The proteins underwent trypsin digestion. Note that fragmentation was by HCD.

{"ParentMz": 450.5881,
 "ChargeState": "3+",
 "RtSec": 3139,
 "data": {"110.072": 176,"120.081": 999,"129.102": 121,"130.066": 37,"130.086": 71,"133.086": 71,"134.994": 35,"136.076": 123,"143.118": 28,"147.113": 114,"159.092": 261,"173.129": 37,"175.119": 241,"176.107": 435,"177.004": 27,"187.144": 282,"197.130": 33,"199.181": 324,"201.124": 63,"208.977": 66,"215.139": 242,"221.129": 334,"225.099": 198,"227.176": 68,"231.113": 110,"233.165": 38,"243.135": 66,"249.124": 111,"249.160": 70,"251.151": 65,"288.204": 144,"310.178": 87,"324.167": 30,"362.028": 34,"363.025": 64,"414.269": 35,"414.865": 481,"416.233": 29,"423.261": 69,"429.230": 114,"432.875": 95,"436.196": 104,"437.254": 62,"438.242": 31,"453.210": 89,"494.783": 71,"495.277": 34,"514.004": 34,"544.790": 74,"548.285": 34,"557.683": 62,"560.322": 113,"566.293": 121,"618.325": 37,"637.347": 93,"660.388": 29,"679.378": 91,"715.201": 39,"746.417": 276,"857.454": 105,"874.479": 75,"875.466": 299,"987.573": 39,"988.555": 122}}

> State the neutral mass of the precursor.
The expression (m/z − 1.00728) × 3 evaluates to 1348.742 Da.

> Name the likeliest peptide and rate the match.
FTLLQ[Deamidated]SVHIYK (secure, 99%)

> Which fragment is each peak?
147.113 y1; 310.178 y2; 423.261 y3; 560.322 y4; 746.417 y6; 875.466 y7; 438.242 y7 2+; 988.555 y8; 494.783 y8 2+; 249.124 b2; 129.102 y1-H2O; 130.086 y1-NH3; 857.454 y7-H2O; 429.230 y7-H2O 2+; 231.113 b2-H2O; 221.129 a2; 187.144 internal TL-CO; 197.130 internal TL-H2O; 199.181 internal LL-CO; 215.139 internal TL; 227.176 internal LL; 243.135 internal LQ[Deamidated]; 251.151 internal HI; 324.167 internal SVH; 437.254 internal SVHI; 453.210 internal Q[Deamidated]SVH; 110.072 H immonium; 120.081 F immonium; 136.076 Y immonium

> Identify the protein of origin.
Small ribosomal subunit protein uS10m (MRPS10, P82664), residues 118 to 128.